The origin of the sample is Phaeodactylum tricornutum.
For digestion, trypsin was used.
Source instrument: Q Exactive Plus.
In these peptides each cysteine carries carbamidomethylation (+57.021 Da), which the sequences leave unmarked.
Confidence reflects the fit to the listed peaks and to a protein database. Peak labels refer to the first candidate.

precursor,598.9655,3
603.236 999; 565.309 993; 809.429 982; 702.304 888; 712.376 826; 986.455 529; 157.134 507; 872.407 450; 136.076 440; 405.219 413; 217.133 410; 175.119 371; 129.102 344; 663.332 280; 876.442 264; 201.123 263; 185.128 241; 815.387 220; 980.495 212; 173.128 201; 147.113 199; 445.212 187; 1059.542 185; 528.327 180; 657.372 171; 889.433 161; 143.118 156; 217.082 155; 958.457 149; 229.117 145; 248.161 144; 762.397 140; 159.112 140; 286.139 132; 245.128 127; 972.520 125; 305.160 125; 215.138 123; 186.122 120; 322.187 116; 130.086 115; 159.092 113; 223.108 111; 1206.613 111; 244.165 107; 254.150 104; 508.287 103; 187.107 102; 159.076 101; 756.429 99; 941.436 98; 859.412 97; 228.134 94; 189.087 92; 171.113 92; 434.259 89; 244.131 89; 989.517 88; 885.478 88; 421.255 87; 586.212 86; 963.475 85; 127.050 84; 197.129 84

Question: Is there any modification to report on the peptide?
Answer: Nope.

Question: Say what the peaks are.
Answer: 143.118 int(LG-CO), 159.112 int(SV-CO), 171.113 int(LG), 175.119 y1, 187.107 int(SV), 189.087 int(ES-CO), 217.082 int(ES), 217.133 int(PF-CO), 244.131 int(GSV), 245.128 int(PF), 305.160 y2-NH3, 322.187 y2, 405.219 y7++, 421.255 y3, 508.287 y4, 565.309 y5, 586.212 b5-NH3, 603.236 b5, 702.304 b6, 712.376 y6, 809.429 y7, 815.387 b7, 872.407 b8, 958.457 a9, 963.475 y9-NH3, 980.495 y9, 986.455 b9

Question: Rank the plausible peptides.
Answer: DRESDVLGNPFGSVFR - confident
Likely co-fragmented peptide: AIVEGLQASVSEFSSEVEGARPK (4+, m/z 598.31): 147.113 y1, 185.128 b2, 244.165 y2, 528.327 y5, 657.372 y6, 885.478 y8, 1059.542 y10, 1206.613 y11